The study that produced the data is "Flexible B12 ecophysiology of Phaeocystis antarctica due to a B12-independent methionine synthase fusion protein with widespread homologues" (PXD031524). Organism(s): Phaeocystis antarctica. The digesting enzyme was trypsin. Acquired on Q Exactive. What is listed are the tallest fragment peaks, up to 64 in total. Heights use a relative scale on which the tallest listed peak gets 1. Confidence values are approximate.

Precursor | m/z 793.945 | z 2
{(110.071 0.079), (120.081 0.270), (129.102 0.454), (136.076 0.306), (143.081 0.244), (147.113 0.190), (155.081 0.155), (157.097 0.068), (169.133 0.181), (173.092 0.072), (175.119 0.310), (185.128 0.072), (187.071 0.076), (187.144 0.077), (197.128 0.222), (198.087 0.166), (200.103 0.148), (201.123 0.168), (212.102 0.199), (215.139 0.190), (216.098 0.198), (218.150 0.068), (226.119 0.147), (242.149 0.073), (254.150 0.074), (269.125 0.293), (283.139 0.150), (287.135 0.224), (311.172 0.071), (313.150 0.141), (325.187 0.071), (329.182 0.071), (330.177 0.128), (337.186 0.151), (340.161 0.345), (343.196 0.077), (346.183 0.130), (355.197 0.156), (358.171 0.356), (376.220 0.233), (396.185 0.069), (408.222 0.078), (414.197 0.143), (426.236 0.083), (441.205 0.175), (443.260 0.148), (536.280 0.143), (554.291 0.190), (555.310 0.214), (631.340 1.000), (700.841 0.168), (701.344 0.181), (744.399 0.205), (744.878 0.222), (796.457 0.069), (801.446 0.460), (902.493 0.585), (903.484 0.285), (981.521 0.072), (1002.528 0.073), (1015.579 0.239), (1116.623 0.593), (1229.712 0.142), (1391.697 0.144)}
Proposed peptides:
1. AAGSAITLTGLPSASAAK, near certain
PTMs: none | Chemical formula: C68H119N19O24 | Taxon: Phaeocystis antarctica | Neutral mass: 1585.875 Da
Interpreted peaks: y1 147.113; y2 218.150; y4 376.220; y7 631.340; y9 801.446; y10 902.493; y11 1015.579; y12 1116.623; y13 1229.712; b2 143.081; b3 200.103; b4 287.135; b5 358.171; y1-H2O 129.102; y2-NH3 201.123; b4-H2O 269.125; b5-H2O 340.161; b7-H2O 554.291; a5 330.177; AI internal 185.128; IT-CO internal 187.144; IT-H2O internal 197.128; AGS-H2O internal 198.087; IT internal 215.139; AGS internal 216.098; GSAI internal 329.182; GLPS internal 355.197; PSASA internal 414.197